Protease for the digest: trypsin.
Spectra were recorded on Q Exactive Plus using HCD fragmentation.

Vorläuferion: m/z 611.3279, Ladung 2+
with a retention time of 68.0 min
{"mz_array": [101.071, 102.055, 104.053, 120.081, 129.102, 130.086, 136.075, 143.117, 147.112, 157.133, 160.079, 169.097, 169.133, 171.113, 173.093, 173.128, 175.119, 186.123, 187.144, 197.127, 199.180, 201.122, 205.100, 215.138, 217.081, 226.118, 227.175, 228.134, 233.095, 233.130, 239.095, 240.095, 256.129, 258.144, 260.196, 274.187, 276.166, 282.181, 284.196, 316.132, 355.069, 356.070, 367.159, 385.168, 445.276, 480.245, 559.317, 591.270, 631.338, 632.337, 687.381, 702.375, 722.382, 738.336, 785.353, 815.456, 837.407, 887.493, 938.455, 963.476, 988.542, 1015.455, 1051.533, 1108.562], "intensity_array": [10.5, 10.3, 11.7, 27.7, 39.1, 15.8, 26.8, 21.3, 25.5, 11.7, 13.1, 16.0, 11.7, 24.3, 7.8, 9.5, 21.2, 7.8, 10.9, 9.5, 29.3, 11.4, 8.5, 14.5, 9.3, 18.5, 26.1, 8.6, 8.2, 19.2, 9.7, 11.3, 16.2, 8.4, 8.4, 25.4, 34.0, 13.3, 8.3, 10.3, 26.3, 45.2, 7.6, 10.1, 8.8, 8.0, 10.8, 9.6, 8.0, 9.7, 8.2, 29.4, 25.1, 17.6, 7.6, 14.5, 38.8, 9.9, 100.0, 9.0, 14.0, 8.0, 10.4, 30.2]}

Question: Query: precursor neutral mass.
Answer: From (m/z − 1.00728) × 2 we get 1220.641 Da.

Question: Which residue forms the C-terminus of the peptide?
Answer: Lysine (K)

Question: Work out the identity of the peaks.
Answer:
y1 +K 147.112
y2 +L 260.196
y4 +NA 445.276
y5 +N 559.317
y6 +Y 722.382
y7 +D 837.407
y8 +T 938.455
y9 +I 1051.533
y10 +G 1108.562
b2 +LG 171.113
b3 +I 284.196
y1-H2O 129.102
y1-NH3 130.086
a2 143.117
imm. Y 136.075

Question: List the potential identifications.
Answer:
  LGITDYNNALK (confidence 0.99)

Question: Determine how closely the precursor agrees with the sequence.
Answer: Calc. m/z 611.3273, error +0.9 ppm.

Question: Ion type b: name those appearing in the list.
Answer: b2 and b3.